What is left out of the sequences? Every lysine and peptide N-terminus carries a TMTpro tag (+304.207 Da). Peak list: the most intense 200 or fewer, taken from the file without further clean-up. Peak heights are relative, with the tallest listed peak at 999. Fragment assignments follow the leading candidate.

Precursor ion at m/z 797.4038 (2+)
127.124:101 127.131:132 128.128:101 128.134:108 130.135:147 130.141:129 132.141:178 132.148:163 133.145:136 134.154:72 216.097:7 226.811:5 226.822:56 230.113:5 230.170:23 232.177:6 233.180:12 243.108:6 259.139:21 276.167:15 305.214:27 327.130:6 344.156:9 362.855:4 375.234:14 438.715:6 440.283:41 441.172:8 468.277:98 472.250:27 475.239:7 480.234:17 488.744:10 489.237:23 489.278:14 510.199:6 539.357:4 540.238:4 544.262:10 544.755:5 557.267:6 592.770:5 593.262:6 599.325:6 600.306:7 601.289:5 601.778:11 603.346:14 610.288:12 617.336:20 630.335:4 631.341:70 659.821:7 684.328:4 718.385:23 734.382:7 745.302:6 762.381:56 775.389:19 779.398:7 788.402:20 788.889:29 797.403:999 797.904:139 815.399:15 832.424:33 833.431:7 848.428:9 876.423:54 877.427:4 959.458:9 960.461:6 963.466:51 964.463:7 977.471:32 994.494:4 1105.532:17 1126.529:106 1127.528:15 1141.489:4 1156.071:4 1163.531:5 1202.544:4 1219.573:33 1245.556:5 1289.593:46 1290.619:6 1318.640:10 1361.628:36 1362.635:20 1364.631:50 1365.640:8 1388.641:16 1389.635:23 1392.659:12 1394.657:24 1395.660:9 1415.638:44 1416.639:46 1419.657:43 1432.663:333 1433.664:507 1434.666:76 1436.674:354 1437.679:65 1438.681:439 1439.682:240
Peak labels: [(276.167, "y2"), (375.234, "y3"), (489.278, "y4"), (617.336, "y5"), (718.385, "y6"), (832.424, "y7"), (963.466, "y8"), (1126.529, "y9"), (468.277, "b1"), (631.341, "b2"), (762.381, "b3"), (876.423, "b4"), (977.471, "b5"), (1105.532, "b6"), (1219.573, "b7"), (1318.640, "b8"), (259.139, "y2-NH3"), (472.250, "y4-NH3"), (599.325, "y5-H2O"), (600.306, "y5-NH3"), (815.399, "y7-NH3"), (959.458, "b5-H2O"), (1202.544, "b7-NH3"), (440.283, "a1"), (603.346, "a2"), (734.382, "a3"), (848.428, "a4"), (788.402, "precursor-H2O(2+)"), (788.889, "precursor-NH3(2+)"), (797.403, "precursor(2+)"), (344.156, "internal NTQ"), (510.199, "internal YMNT"), (305.214, "tag ion"), (127.124, "reporter"), (127.131, "reporter"), (128.128, "reporter"), (128.134, "reporter"), (130.135, "reporter"), (130.141, "reporter"), (132.141, "reporter"), (132.148, "reporter"), (133.145, "reporter"), (134.154, "reporter"), (797.904, "precursor(2+) iso1"), (833.431, "y7 iso1"), (877.427, "b4 iso1"), (960.461, "b5-H2O iso1"), (964.463, "y8 iso1"), (1127.528, "y9 iso1")]
Sequence: YYMNTQNVTR (very high)
Monoisotopic mass: 1592.7942 Da; Protein match: Outer membrane protein beta-barrel domain-containing protein (Bd1946, Q6MLR1); Protein positions: 150-159; Protein's organism: Bdellovibrio bacteriovorus

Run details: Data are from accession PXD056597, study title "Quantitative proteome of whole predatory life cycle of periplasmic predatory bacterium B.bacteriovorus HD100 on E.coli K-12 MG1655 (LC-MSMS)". Source species: Bdellovibrio bacteriovorus HD100. The sample: strain: HD100 and K-12 MG1655; material: cell pellet; genotype: wild type; medium: Ca/HEPES buffer. Digested with trypsin. Measured on Orbitrap Fusion Lumos.